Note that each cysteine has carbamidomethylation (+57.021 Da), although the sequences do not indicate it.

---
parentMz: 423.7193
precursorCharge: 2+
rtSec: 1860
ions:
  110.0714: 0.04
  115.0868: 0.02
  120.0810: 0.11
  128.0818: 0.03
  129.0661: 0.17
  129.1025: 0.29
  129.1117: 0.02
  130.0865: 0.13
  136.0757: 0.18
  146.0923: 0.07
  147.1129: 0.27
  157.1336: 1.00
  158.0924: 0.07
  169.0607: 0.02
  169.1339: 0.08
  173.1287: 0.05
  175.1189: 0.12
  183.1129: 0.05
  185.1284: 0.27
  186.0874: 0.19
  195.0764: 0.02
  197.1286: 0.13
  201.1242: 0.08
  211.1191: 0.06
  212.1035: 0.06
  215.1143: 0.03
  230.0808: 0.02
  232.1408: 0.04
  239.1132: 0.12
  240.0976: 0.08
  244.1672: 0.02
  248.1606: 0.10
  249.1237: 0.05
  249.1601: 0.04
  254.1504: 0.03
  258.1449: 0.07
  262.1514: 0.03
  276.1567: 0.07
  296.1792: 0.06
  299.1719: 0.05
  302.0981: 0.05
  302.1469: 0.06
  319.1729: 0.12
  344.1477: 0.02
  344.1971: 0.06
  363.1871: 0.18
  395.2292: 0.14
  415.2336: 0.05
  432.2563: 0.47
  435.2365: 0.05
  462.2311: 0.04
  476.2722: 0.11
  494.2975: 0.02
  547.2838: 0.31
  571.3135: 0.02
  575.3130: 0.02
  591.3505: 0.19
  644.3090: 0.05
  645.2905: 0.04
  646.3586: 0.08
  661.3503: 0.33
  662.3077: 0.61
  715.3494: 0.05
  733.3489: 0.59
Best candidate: LADDLSGR, 0.99
Modified residues: none | Elemental formula: C34H59N11O14 | Error: -0.3 ppm | Explained intensity: 51% | Cleavages seen: 7 of 7 | Neutral mass: 845.424 Da
What each peak is:
175.1189 y1
232.1408 y2
319.1729 y3
432.2563 y4
547.2838 y5
662.3077 y6
733.3489 y7
185.1284 b2
158.0924 y1-NH3
215.1143 y2-NH3
302.1469 y3-NH3
415.2336 y4-NH3
645.2905 y6-NH3
157.1336 a2
173.1287 int. LS-CO
183.1129 int. LS-H2O
201.1242 int. LS
258.1449 int. LSG
302.0981 int. ADD
344.1477 int. DDL

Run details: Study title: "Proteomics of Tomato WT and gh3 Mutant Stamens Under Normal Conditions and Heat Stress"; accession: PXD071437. Sample source (organism): Solanum lycopersicum. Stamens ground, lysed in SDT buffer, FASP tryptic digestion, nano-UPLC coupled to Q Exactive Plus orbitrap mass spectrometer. Experimental condition: strain: Micro-Tom; material: stamens from 10 mm floral buds. Proteins were subjected to digestion with trypsin.